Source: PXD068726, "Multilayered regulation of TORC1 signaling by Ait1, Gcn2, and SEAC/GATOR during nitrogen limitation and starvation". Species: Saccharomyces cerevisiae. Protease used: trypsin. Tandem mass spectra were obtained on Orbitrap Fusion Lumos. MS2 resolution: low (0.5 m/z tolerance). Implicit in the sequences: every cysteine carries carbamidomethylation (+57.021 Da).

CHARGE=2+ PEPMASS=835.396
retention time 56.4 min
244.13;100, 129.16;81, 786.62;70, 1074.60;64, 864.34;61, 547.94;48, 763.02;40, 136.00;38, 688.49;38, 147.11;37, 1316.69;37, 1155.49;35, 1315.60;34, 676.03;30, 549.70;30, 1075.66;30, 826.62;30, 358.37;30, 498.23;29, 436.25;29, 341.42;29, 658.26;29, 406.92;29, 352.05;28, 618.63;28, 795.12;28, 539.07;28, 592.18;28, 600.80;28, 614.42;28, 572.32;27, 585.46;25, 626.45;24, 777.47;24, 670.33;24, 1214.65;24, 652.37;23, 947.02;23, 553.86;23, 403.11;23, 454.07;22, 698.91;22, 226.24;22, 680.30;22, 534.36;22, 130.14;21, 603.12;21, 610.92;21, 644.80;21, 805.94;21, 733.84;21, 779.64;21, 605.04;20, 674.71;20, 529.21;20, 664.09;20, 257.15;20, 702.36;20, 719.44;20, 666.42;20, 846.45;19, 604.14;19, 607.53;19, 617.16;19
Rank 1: KQTAS[+79.9663]PLSSSTEEPK
Match confidence: 98%
Lower-ranked matches: nothing close
Theoretical neutral mass: 1668.7608 Da
Bonds covered: 7 of 14
Species: Saccharomyces cerevisiae
Observed mass: 1668.777 Da
Fragment assignments:
244.13;100 y2, 129.16;81 y1-H2O, 786.62;70 precursor-H3PO4(2+), 1074.60;64 y10, 864.34;61 y8, 547.94;48 unknown, 763.02;40 unknown, 136.00;38 unknown, 688.49;38 unknown, 147.11;37 y1, 1316.69;37 unknown, 1155.49;35 unknown, 1315.60;34 y13-H3PO4, 676.03;30 unknown, 549.70;30 unknown, 1075.66;30 y10 M+1, 826.62;30 precursor-H2O(2+), 358.37;30 unknown, 498.23;29 b5-H3PO4, 436.25;29 unknown, 341.42;29 unknown, 658.26;29 unknown, 406.92;29 unknown, 352.05;28 unknown, 618.63;28 unknown, 795.12;28 unknown, 539.07;28 unknown, 592.18;28 unknown, 600.80;28 unknown, 614.42;28 unknown, 572.32;27 y11-H3PO4(2+), 585.46;25 unknown, 626.45;24 unknown, 777.47;24 y7, 670.33;24 unknown, 1214.65;24 y12-H3PO4, 652.37;23 unknown, 947.02;23 unknown, 553.86;23 unknown, 403.11;23 unknown, 454.07;22 unknown, 698.91;22 unknown, 226.24;22 y2-H2O, 680.30;22 unknown, 534.36;22 b10(2+), 130.14;21 unknown, 603.12;21 unknown, 610.92;21 unknown, 644.80;21 unknown, 805.94;21 unknown, 733.84;21 unknown, 779.64;21 unknown, 605.04;20 unknown, 674.71;20 unknown, 529.21;20 unknown, 664.09;20 unknown, 257.15;20 b2, 702.36;20 unknown, 719.44;20 unknown, 666.42;20 unknown, 846.45;19 unknown, 604.14;19 unknown, 607.53;19 unknown, 617.16;19 unknown